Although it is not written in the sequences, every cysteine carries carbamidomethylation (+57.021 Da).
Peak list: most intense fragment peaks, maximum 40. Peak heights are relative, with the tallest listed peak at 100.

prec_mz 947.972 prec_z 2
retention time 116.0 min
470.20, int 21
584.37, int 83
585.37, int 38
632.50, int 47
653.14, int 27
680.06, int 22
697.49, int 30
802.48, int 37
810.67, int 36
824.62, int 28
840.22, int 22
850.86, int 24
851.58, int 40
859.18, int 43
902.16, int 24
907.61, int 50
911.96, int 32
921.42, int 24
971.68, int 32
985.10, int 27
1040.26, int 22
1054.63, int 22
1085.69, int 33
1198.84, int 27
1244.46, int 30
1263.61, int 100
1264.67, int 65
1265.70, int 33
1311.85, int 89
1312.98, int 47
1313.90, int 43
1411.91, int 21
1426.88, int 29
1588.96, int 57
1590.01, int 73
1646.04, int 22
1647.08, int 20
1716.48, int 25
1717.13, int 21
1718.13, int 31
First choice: IIEEFPIENLINYGAC (fairly high, 90%)
Chemical formula: C86H131N19O27S
Backbone bonds with an ion: 9 of 15
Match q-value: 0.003
Taxon: Mesomycoplasma hyopneumoniae
Precursor neutral mass: 1893.929 Da
Order taken from the database: I1-F5, P6-E8
Ions assigned: 470.20 = y4; 584.37 = y5; 585.37 = y5 isotope; 632.50 = b5; 697.49 = y6; 810.67 = y7; 824.62 = b7-H2O; 971.68 = b8; 1085.69 = b9; 1198.84 = b10; 1263.61 = y11; 1264.67 = y11 isotope; 1311.85 = b11; 1312.98 = b11 isotope; 1588.96 = b13; 1646.04 = b14; 1647.08 = b14 isotope; 1717.13 = b15

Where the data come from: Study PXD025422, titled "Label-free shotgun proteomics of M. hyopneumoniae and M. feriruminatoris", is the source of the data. Species listed for the study: Mesomycoplasma hyopneumoniae 232 and Mycoplasma feriruminatoris. Sample details: strain: 232; material: cells; medium: Hayflick medium without glucose with 0.5% sodium pyruvate; time: 48 h growth. Digested with trypsin. The fragmentation method was CID, and the measurements were made on LTQ Orbitrap Velos. Fragment tolerance: 0.5 m/z.